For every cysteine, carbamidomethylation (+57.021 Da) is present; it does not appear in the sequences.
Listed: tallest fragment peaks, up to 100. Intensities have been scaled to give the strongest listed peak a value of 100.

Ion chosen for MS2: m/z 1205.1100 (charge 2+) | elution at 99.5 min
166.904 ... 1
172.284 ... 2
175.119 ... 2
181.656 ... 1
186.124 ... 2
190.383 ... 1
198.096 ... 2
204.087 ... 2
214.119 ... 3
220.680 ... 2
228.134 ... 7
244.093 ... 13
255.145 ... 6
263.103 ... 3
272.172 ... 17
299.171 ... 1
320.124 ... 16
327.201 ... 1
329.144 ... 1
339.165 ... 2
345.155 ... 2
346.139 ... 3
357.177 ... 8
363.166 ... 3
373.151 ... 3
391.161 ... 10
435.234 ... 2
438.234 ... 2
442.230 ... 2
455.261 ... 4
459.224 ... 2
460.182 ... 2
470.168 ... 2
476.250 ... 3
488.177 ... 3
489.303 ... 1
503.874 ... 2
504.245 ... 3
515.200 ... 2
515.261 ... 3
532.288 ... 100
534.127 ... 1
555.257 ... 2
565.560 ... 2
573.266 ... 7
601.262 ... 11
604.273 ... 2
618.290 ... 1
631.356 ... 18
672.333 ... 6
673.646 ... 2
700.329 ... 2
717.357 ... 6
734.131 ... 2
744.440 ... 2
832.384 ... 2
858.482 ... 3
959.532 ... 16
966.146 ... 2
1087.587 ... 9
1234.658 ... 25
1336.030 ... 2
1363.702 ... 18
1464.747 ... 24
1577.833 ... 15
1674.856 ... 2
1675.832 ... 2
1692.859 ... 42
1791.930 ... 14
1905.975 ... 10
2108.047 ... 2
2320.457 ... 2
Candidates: {"FDGALNVDLTEFQTNLVPYPR": "more likely than not, 70%", "FDGALNVDITEFQTNLVPYPR": "less likely, 30%"}
These differ only by I and L, which have the same mass.
Marked peaks, taking the likeliest candidate:
mz,ion
175.119,y1
272.172,y2
435.234,y3
532.288,y4
631.356,y5
744.440,y6
858.482,y7
959.532,y8
1087.587,y9
1234.658,y10
1363.702,y11
1464.747,y12
1577.833,y13
1692.859,y14
1791.930,y15
1905.975,y16
263.103,b2
320.124,b3
391.161,b4
504.245,b5
618.290,b6
717.357,b7
832.384,b8
255.145,y2-NH3
515.261,y4-NH3
1674.856,y14-H2O
1675.832,y14-NH3
373.151,b4-H2O
601.262,b6-NH3
700.329,b7-NH3
363.166,a4
476.250,a5
186.124,int. NV-CO
214.119,int. NV
228.134,int. LN
244.093,int. DGA
299.171,int. ALN
327.201,int. LNV
329.144,int. NVD
357.177,int. DGAL
442.230,int. LNVD

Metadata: Enzyme used for proteolysis: trypsin. Note that the instrument was Q Exactive.